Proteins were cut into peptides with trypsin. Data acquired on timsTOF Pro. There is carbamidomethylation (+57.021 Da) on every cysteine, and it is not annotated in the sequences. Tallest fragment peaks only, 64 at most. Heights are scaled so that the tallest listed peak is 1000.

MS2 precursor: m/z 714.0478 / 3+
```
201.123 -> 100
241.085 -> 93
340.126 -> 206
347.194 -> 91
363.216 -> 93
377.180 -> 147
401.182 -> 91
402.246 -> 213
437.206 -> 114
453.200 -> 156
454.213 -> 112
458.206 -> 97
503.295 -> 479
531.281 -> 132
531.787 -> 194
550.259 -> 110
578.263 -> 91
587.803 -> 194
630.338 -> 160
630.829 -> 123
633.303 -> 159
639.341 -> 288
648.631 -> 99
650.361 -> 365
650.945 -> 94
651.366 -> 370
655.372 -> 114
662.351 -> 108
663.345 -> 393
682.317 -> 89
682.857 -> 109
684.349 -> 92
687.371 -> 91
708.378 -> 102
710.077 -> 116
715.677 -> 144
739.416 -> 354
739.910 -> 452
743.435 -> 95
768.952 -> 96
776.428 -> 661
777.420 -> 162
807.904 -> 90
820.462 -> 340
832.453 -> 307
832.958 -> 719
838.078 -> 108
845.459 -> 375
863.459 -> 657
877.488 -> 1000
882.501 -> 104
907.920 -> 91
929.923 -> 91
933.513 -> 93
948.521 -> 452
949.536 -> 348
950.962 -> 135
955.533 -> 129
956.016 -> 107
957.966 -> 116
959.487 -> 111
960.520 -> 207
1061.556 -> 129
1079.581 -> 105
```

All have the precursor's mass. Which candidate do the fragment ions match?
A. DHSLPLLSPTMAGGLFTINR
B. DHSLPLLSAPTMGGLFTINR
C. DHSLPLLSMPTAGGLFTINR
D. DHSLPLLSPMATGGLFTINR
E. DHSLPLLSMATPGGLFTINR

A

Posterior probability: 99%
Fragment annotation: 201.12 -> internal SL | 340.13 -> b3 | 401.18 -> internal PTMA | 402.25 -> y3 | 453.20 -> b4 | 458.21 -> internal PTMAG | 503.30 -> y4 | 531.28 -> b10++ | 550.26 -> b5 | 587.80 -> b11-H2O++ | 630.34 -> y12-H2O++ | 630.83 -> y12-NH3++ | 639.34 -> y12++ | 650.36 -> y5 | 663.35 -> b6 | 682.86 -> y13++ | 708.38 -> p-NH3+++ | 776.43 -> b7 | 820.46 -> y7 | 845.46 -> b8-H2O | 863.46 -> b8 | 877.49 -> y8 | 948.52 -> y9 | 960.52 -> b9 | 1061.56 -> b10 | 1079.58 -> y10